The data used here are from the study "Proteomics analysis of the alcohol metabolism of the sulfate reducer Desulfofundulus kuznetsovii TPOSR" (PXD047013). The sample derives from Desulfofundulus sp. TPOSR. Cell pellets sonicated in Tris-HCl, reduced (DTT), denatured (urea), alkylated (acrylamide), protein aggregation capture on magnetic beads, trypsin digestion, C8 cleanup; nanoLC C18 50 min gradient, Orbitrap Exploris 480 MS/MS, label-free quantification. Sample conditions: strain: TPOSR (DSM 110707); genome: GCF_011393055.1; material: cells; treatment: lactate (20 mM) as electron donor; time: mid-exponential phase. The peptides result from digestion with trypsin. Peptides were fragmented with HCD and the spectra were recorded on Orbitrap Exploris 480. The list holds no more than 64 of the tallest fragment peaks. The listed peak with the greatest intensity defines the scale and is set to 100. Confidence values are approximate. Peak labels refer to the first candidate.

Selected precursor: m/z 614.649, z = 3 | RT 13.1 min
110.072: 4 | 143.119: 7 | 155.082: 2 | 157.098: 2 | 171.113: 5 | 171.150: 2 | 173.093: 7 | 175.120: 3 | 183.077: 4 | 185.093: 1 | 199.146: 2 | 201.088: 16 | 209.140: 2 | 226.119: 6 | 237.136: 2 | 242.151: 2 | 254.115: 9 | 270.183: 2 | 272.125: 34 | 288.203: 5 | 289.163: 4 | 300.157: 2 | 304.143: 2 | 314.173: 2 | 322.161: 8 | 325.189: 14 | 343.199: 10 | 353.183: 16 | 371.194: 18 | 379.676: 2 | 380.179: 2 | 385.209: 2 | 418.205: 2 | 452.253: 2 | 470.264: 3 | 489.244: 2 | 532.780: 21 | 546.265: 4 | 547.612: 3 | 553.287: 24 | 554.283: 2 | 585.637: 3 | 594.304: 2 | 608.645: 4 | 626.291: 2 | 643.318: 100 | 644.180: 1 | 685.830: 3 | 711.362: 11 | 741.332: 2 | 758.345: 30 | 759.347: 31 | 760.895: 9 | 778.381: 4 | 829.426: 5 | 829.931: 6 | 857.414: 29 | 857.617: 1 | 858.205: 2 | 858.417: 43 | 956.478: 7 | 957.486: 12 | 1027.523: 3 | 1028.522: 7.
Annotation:
175.120	y1 +R
288.203	y2 +I
532.780	y8^2+
711.362	y11^2+ +NKD
760.895	y12^2+ +V
829.426	y13^2+ +H
553.287	y13^3+
585.637	y14^3+ +P
185.093	b2 +SP
778.381	b7
304.143	b3-H2O
157.098	a2
608.645	p-H2O^3+
110.072	imm H
829.931	y13^2+ isotope
Sequences that fit:
1. SPHVNKDSREQFEIR	0.90
Modified residues: none
Bonds covered: 7 of 14
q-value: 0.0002
Precursor neutral mass: 1840.925 Da
Another precursor seems to contribute: EAAVVDPGAEGGR (2+), giving b2 201.088, b3 272.125, y3 289.163, b4 371.194, y4 418.205, b5 470.264, y5 489.244, y6 546.265, y7 643.318, y8 758.345, y9 857.414, y10 956.478, y11 1027.523